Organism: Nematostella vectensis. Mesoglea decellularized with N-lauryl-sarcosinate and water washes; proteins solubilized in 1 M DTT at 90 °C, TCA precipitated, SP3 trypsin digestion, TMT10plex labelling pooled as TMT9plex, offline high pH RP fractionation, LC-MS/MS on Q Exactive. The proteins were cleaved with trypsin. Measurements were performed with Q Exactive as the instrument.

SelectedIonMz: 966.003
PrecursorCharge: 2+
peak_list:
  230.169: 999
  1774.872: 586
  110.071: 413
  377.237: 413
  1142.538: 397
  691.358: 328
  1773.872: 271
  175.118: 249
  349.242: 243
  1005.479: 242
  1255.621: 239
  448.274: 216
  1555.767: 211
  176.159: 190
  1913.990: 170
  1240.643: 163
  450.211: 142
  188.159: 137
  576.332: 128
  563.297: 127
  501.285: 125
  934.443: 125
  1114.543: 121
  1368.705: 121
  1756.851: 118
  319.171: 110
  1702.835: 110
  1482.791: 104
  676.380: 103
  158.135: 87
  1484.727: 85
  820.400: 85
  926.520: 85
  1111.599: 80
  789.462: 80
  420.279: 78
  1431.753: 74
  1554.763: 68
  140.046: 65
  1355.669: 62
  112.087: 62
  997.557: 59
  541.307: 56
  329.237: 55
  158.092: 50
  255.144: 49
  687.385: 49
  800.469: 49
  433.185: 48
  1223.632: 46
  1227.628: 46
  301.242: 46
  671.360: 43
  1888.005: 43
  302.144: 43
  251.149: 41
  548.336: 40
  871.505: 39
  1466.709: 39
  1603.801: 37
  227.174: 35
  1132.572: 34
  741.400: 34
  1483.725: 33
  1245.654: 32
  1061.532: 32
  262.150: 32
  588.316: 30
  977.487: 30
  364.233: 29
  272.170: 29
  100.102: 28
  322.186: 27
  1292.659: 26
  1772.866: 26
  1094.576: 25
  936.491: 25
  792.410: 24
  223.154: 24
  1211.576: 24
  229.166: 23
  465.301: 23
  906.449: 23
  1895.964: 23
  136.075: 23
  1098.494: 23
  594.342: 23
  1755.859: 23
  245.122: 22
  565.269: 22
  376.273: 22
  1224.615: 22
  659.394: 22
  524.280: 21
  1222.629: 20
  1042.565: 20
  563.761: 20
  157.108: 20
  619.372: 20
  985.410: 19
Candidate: [+229.1629]-FAQDENAHLIIMGSR (confident)
Mods: a TMT 6/10/11-plex tag on the N-terminus
Chemical formula: C81[13C]4H136N23[15N]O25S
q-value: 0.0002
Fragment assignments: Imm-H at 110.071; Imm-R-NH3 at 112.087; y1-H2O+ at 157.108; y1-NH3+ at 158.092; y1+ at 175.118; int(HL-CO) at 223.154; int(LI) at 227.174; cleaved tag at 230.169; y2-NH3+ at 245.122; int(HL) at 251.149; y2+ at 262.150; y3-NH3+ at 302.144; y3+ at 319.171; int(AHL) at 322.186; a1+ at 349.242; int(HLI) at 364.233; b1+ at 377.237; a2+ at 420.279; y4-NH3+ at 433.185; b2+ at 448.274; y4+ at 450.211; a3+ at 548.336; y5+ at 563.297; b3+ at 576.332; y6+ at 676.380; b4+ at 691.358; b11++ at 741.400; y7+ at 789.462; a5+ at 792.410; b5+ at 820.400; a6+ at 906.449; y8+ at 926.520; b6+ at 934.443; a7+ at 977.487; y9+ at 997.557; b7+ at 1005.479; y10-NH3+ at 1094.576; y10+ at 1111.599; a8+ at 1114.543; b8+ at 1142.538; y11-H2O+ at 1222.629; a9+ at 1227.628; y11+ at 1240.643; b9+ at 1255.621; y12+ at 1355.669; b10+ at 1368.705; y13-NH3+ at 1466.709; y13+ at 1483.725; y14+ at 1554.763